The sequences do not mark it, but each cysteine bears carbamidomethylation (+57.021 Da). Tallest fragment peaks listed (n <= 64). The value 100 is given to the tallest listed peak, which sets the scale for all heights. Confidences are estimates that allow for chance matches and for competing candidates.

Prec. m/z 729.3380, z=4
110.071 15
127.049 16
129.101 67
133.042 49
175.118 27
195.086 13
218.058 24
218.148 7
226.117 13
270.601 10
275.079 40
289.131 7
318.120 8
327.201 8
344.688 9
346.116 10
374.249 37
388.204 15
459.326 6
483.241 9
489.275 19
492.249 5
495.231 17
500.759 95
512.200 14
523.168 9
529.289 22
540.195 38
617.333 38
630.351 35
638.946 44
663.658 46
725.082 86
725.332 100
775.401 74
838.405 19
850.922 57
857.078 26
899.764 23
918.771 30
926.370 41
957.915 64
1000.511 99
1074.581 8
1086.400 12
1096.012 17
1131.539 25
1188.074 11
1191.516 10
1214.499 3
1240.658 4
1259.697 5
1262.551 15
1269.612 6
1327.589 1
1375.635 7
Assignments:
175.118 y1
374.249 y3
489.275 y4
617.333 y5
344.688 y6^2
775.401 y7
388.204 y7^2
1000.511 y9
500.759 y9^2
1269.612 y12
850.922 y15^2
663.658 y17^3
1096.012 y19^2
1131.539 y20^2
1188.074 y21^2
857.078 y23^3
899.764 y25^3
918.771 y26^3
218.058 b2
275.079 b3
346.116 b4
540.195 b6
270.601 b6^2
926.370 b10
1086.400 b11
1214.499 b12
957.915 b18^2
638.946 b18^3
492.249 y9-NH3^2
133.042 a1
318.120 a4
512.200 a6
725.082 precursor-NH3^4
195.086 int(GH)
226.117 int(PQ)
289.131 int(CK)
529.289 int(FQRP)
110.071 Imm-H
725.332 precursor-NH3^4+i
Likeliest peptide: CGGAGHIASDCKFQRPGDPQSAQDKAR (high, 99%)
Modifications: only the fixed ones
Chemical formula: C118H188N42O41S2
Precursor mass error: -4.4 ppm
Bonds covered: 18 of 26
Protein match: Splicing factor 1 (SF1, Q15637)
Neutral mass: 2913.323 Da

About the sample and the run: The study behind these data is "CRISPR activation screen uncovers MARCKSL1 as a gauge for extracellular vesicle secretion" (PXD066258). Sample from Homo sapiens. The protease used was trypsin. Peptides were fragmented with HCD.